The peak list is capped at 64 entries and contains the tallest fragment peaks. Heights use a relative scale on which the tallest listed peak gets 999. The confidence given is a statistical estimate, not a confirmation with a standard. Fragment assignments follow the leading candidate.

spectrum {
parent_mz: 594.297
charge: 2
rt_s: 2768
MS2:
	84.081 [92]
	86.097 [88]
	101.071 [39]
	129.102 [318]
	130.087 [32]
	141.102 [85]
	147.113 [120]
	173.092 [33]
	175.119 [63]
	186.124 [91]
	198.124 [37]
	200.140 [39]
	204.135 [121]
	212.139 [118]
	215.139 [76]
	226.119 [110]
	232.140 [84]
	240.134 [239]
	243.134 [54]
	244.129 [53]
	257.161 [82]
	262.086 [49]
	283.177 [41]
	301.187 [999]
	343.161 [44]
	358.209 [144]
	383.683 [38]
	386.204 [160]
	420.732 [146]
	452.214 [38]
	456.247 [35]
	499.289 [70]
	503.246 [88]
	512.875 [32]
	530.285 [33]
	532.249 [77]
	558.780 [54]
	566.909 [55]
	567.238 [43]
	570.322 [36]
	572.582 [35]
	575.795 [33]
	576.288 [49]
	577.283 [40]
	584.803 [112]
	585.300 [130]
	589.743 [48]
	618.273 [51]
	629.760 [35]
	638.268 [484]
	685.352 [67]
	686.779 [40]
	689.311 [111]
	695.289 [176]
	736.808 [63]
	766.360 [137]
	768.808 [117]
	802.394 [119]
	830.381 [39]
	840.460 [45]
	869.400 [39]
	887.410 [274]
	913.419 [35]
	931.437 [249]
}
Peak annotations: 84.081 imm(K-NH3); 86.097 imm(L/I); 129.102 y1-H2O; 130.087 y1-NH3; 147.113 y1; 186.124 y2-H2O; 204.135 y2; 215.139 internal EI-CO; 240.134 b2-NH3; 243.134 internal EI; 257.161 b2; 283.177 y3-H2O; 301.187 y3; 358.209 a3; 386.204 b3; 499.289 b4; 503.246 y5; 558.780 y10^2+; 570.322 b5; 618.273 y6; 685.352 b6; 689.311 y7; 802.394 y8; 869.400 b8-H2O; 887.410 b8; 913.419 y9-H2O; 931.437 y9
Best candidate: AK(cam)EIADSDPGK
Confidence: 65%
Not ruled out: (cam)-AKEIADSDPGK 10%; other 25%
The site of the modification is ambiguous.

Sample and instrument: The sample: organism: Synechococcus; treatment: cyanophage infection. Cleavage enzyme: trypsin. Precursors were fragmented using HCD; instrument: Q Exactive.